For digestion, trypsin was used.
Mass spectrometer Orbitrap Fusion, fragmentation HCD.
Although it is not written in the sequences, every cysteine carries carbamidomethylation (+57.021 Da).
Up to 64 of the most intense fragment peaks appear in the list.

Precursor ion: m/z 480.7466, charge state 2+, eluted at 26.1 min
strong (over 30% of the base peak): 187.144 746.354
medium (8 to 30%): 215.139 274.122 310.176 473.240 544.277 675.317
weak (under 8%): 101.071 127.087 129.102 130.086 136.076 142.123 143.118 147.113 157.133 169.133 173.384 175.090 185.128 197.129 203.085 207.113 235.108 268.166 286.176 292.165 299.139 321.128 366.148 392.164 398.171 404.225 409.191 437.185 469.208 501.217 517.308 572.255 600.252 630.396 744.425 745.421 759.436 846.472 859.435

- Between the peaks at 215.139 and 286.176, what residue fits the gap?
  Gap: 71.037 | Match: alanine (A) | Residue mass: 71.037

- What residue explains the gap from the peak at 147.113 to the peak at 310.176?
  The difference is 163.063, which corresponds to tyrosine (Y), residue mass 163.063.

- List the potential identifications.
  1. TLAMAYYK [99%]

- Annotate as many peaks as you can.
  y1-18: 129.102
y1-17: 130.086
imm Y: 136.076
y1: 147.113
LA-28 internal: 157.133
LA internal: 185.128
a2: 187.144
b2-18: 197.129
AY-28 internal: 207.113
b2: 215.139
AY internal: 235.108
b3-18: 268.166
AMA internal: 274.122
b3: 286.176
y2-18: 292.165
y2: 310.176
MAY internal: 366.148
AYY internal: 398.171
AMAY internal: 437.185
y3: 473.240
y4: 544.277
y5: 675.317
y6: 746.354
y7: 859.435
Probable co-eluting peptide: AMELIAASR, charge 2, m/z 481.26; its peaks: b2 203.085, y4 404.225, y5 517.308, y6 630.396, y7 759.436